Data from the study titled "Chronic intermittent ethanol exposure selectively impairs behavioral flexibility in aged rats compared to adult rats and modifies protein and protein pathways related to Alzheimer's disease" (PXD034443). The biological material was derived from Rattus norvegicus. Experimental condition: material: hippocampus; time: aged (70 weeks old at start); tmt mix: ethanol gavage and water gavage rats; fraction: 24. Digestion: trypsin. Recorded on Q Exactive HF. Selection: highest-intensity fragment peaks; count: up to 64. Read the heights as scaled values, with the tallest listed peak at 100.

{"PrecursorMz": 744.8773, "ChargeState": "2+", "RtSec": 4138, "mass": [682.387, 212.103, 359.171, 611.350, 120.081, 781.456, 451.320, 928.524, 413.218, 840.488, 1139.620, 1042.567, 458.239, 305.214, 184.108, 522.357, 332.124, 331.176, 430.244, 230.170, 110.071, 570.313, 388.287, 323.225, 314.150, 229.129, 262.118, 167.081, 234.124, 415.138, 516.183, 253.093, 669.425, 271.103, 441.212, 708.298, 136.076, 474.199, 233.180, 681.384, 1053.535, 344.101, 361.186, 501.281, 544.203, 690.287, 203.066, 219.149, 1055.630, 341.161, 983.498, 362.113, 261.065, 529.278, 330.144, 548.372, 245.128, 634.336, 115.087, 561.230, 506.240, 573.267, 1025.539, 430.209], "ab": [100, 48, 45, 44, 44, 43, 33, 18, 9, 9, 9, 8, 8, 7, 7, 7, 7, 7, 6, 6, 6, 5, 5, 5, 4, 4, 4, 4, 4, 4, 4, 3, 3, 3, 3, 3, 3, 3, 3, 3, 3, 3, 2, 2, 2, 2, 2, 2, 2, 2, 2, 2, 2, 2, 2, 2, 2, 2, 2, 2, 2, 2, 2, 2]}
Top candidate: DSFPNFVAC[Carbamidomethyl]K[TMTpro] - very strong, 99%
Molecular formula: C61[13C]7H102N14[15N]2O19S; Bond coverage: 8 of 9; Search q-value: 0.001; Protein match: NADH dehydrogenase [ubiquinone] 1 beta subcomplex subunit 7 (Ndufb7, D3ZLT1); Residues: 72-81; Taxon: Rattus norvegicus; Observed mass: 1487.740 Da
Peak labels: immonium F = 120.08; internal-PN-CO = 184.11; b2 = 203.07; internal-PN = 212.10; internal-NF-CO = 234.12; internal-FP = 245.13; internal-NF = 262.12; whole tag = 305.21; b3-H2O = 332.12; internal-FPN = 359.17; internal-NFV = 361.19; y1 = 451.32; internal-PNFV = 458.24; internal-FPNF = 506.24; internal-PNFVA = 529.28; b5-NH3 = 544.20; b5 = 561.23; y7^2+ = 570.31; y2 = 611.35; y3 = 682.39; b6-H2O = 690.29; b6 = 708.30; y4 = 781.46; y5 = 928.52; y6-NH3 = 1025.54; y6 = 1042.57; y7 = 1139.62